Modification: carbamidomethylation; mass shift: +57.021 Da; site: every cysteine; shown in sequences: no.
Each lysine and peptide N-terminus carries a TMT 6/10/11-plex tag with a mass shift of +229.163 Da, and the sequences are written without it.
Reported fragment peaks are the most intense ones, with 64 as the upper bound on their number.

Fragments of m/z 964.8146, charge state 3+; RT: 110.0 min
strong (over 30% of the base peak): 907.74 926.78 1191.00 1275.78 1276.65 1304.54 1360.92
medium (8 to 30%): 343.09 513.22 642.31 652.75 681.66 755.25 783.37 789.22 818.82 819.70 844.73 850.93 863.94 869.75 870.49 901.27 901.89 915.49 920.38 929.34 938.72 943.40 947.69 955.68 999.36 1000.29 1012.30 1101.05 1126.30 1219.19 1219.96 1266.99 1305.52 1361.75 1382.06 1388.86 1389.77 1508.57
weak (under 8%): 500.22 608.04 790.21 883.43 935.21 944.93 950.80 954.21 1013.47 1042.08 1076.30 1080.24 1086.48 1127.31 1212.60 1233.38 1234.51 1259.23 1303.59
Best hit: SLACQPISFAGFGAEQEDLEGLGLGP, fairly high, 90%
PTMs: only the fixed ones
Elemental formula: C125[13C]4H199N30[15N]O42S
Precursor error: +0.2 ppm
Share of listed intensity explained: 48%
Backbone bonds with an ion: 17 of 25
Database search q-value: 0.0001
From protein: DNA polymerase delta subunit 2 (Pold2, O35654)
Observed mass: 2891.422 Da
Residues the ladder does not order: S1-Q5, P6-I7, G11-F12, G23-L24, G25-P26
Assigned peaks: 343.09 (y4), 500.22 (b7++), 513.22 (y6), 642.31 (y7), 652.75 (b10++), 755.25 (y8), 783.37 (b13++), 789.22 (b5), 790.21 (b5 isotope), 818.82 (b14++), 883.43 (b15++), 999.36 (y10), 1000.29 (y10 isotope), 1012.30 (b17++), 1086.48 (b8), 1126.30 (b19++), 1191.00 (b20++), 1219.19 (b21++), 1233.38 (b9), 1234.51 (b9 isotope), 1275.78 (b22++), 1304.54 (b10), 1305.52 (b10 isotope), 1360.92 (b24++), 1508.57 (b12)

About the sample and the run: The sample originates from Mus musculus. Digestion enzyme: trypsin. Fragmentation used: CID. Expect fragment mass errors of up to 0.5 m/z.